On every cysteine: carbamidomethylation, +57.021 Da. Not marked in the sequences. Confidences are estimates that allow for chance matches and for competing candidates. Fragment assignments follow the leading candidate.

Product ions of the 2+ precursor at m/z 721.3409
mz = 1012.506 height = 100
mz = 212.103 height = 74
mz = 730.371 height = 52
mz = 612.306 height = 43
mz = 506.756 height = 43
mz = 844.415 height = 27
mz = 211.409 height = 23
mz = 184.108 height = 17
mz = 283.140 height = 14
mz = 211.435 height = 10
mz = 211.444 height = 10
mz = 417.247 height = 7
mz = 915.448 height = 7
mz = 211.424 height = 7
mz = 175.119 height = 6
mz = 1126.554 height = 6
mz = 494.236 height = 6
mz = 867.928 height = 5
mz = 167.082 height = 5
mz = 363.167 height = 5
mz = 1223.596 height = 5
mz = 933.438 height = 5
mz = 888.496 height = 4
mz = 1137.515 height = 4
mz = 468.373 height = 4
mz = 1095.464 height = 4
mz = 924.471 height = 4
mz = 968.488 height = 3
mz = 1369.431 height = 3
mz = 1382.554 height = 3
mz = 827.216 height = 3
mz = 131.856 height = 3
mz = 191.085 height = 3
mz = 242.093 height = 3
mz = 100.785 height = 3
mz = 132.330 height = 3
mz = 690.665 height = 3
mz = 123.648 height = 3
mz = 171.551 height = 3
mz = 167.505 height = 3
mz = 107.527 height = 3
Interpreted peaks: 175.119 is y1; 184.108 is internal PN-CO; 191.085 is a2; 212.103 is internal PN; 283.140 is internal NPA; 417.247 is y3; 494.236 is internal PNPAN; 506.756 is y9++; 612.306 is y11++; 730.371 is y6; 844.415 is y7; 915.448 is y8; 1012.506 is y9; 1126.554 is y10; 1223.596 is y11
Assignment: MSPNPANPTDLER
Confidence: 0.99
Molecular formula: C59H96N18O22S
Calculated mass: 1440.6667 Da
Precursor error: +0.4 ppm
Matched intensity: 76%
From protein: NAD(P)H-quinone oxidoreductase subunit K 1 (ndhK1, P19050)
Protein's organism: Synechocystis sp.
Neutral mass: 1440.667 Da
Residues the ladder does not order: M1-S2, P8-D10, L11-E12

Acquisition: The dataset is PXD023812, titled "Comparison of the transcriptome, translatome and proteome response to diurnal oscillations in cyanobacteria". Organism of origin: Synechocystis sp. PCC 6803 substr. GT-I. Sample details: strain: PCC 6803 substrain GT-I; material: cells; medium: BG-11; setting: turbidostat photobioreactor, artificial day-night light regime, 7% CO2. Protease used: trypsin. Mass spectrometer: Q Exactive HF. Fragmentation method: HCD.